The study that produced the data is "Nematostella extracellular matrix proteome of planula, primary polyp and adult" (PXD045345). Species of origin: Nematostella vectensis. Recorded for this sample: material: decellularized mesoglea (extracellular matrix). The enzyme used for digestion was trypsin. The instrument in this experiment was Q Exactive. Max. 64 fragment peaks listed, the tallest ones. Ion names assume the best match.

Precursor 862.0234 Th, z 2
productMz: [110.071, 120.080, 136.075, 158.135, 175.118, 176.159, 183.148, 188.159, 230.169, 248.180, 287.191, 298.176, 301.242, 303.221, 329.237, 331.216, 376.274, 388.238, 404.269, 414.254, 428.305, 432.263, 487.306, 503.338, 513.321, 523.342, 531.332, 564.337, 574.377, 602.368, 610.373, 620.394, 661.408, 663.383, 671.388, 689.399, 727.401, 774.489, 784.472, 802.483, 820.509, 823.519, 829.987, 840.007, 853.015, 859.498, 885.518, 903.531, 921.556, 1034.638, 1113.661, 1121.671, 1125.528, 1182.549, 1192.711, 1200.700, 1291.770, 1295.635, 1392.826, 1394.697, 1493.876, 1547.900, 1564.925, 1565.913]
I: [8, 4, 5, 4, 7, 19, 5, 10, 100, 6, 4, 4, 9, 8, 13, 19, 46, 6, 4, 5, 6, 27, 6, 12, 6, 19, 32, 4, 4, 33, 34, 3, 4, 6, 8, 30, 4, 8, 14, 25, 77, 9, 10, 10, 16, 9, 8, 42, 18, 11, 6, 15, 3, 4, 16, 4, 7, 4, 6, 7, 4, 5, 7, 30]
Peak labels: 376.27 = y1 | 523.34 = y2 | 610.37 = y3 | 820.51 = y5 | 921.56 = y6 | 1034.64 = y7 | 1121.67 = y8 | 1192.71 = y9 | 1291.77 = y10 | 1392.83 = y11 | 331.22 = b1 | 432.26 = b2 | 531.33 = b3 | 602.37 = b4 | 689.40 = b5 | 802.48 = b6 | 903.53 = b7 | 1113.66 = b9 | 1200.70 = b10 | 414.25 = b2-H2O | 513.32 = b3-H2O | 671.39 = b5-H2O | 784.47 = b6-H2O | 885.52 = b7-H2O | 303.22 = a1 | 404.27 = a2 | 503.34 = a3 | 574.38 = a4 | 661.41 = a5 | 774.49 = a6 | 853.02 = p-H2O++ | 298.18 = internal PIS | 120.08 = imm. F | 230.17 = cleaved tag
Peptide: [TMT6plex]-TTVASLTPISFK[TMT6plex]
Est. probability: 99%
Alternatives: none
Theoretical neutral mass: 1722.0333 Da | Precursor error: -0.6 ppm | Share of listed intensity explained: 75% | Bonds covered: 10 of 11 | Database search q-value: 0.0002 | Source protein: PKD domain-containing protein (NEMVEDRAFT_v1g245806, A7SK47) | Protein positions: 736-747 | Species: Nematostella vectensis | Neutral mass: 1722.032 Da